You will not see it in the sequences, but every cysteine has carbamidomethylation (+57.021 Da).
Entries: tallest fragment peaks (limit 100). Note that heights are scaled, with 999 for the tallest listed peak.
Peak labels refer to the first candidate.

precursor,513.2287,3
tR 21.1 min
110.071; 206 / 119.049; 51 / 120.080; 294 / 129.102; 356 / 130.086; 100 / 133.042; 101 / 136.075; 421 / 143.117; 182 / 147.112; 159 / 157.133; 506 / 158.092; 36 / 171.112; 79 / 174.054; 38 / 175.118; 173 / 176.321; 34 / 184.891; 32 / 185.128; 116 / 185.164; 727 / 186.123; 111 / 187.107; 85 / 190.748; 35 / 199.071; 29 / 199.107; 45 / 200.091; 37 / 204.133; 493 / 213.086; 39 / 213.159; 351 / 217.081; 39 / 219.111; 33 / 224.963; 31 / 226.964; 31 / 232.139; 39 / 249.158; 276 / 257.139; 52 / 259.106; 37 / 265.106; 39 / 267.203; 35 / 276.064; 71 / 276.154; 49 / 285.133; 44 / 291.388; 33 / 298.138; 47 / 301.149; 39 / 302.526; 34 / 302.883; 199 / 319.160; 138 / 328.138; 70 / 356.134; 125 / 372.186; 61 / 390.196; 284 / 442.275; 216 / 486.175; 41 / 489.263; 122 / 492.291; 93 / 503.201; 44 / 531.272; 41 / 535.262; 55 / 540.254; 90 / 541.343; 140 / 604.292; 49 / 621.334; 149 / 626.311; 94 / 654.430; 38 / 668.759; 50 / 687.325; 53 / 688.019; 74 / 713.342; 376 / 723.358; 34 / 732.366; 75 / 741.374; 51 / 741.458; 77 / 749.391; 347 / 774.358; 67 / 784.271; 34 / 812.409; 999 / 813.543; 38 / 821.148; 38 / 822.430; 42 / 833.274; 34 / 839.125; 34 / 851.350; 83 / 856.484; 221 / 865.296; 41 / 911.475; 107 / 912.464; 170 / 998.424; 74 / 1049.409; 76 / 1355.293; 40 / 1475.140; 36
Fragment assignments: y1 147.112; y2 204.133; y3 319.160; y4 390.196; y5 489.263; y6 604.292; y8 851.350; y9 998.424; b2 185.128; b4 540.254; b5 687.325; b6 774.358; b8 1049.409; y1-H2O 129.102; y1-NH3 130.086; y2-H2O 186.123; y2-NH3 187.107; y3-H2O 301.149; y4-H2O 372.186; y11-NH3^2 668.759; a2 157.133; int(W(diox)HF) 503.201; H immonium 110.071; F immonium 120.080; C(cam) immonium 133.042
Top candidate: ALW(diox)HFSCDVADGK, probability 0.85 or none of these, probability 0.15
Molecular formula: C67H96N18O22S; Calculated mass: 1536.6667 Da; Precursor error: -1.6 ppm; Intensity explained: 34%; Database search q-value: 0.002; From protein: Glycogen debranching enzyme (Agl, F8VPN4); Residues: 253-265; Species: Mus musculus; Order not fixed by the main ion series: A1-L2, W3-H4

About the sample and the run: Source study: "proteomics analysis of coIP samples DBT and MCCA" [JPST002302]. Taxon: Mus musculus. Sample details: genotype: wild type; treatment: anti-DBT antibody pull-down. Proteins were subjected to digestion with trypsin. The fragmentation method was HCD, and the measurements were made on Q Exactive.